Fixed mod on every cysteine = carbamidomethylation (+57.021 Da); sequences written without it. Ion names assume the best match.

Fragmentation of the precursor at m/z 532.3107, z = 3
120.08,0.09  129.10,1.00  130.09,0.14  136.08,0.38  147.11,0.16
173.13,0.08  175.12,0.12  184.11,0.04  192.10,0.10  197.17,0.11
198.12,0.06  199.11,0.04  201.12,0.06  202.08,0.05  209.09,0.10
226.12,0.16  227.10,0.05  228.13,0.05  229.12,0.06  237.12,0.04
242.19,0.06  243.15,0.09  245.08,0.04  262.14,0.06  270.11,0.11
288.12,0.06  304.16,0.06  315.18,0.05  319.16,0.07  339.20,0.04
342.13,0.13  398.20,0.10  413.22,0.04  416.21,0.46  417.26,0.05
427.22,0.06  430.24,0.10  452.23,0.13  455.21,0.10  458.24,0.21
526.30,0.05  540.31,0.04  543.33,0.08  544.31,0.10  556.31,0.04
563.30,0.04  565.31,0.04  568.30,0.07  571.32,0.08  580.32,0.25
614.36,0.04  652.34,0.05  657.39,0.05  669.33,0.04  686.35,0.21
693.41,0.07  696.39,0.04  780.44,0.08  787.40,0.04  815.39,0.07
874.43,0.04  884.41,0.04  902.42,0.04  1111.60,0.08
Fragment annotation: 129.10 -> y1-H2O, 130.09 -> y1-NH3, 147.11 -> y1, 242.19 -> b2, 262.14 -> y2, 270.11 -> int(PGD), 319.16 -> y3, 339.20 -> b3-NH3, 342.13 -> int(PED), 398.20 -> y4-H2O, 416.21 -> y4, 455.21 -> int(PEDI), 544.31 -> y5, 556.31 -> y10 2+, 568.30 -> int(PEDIL), 657.39 -> y6, 696.39 -> int(PEDILK), 1111.60 -> y10
Call: KINKPEDILKPGDK
Assignment confidence: 0.99
Mods: none
Chemical formula: C71H123N19O22
Precursor mass error: +0.8 ppm
Bond coverage: 8 of 13
Protein's organism: Treponema denticola
Order not shown by the fragments: K1-I2, N3-K4, P5-I8

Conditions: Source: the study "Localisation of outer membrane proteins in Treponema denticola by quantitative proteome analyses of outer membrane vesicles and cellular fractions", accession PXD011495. The sample derives from Treponema denticola ATCC 35405. Sample details: strain: ATCC 35405. For digestion, trypsin was used. Fragmentation: HCD; instrument: Q Exactive.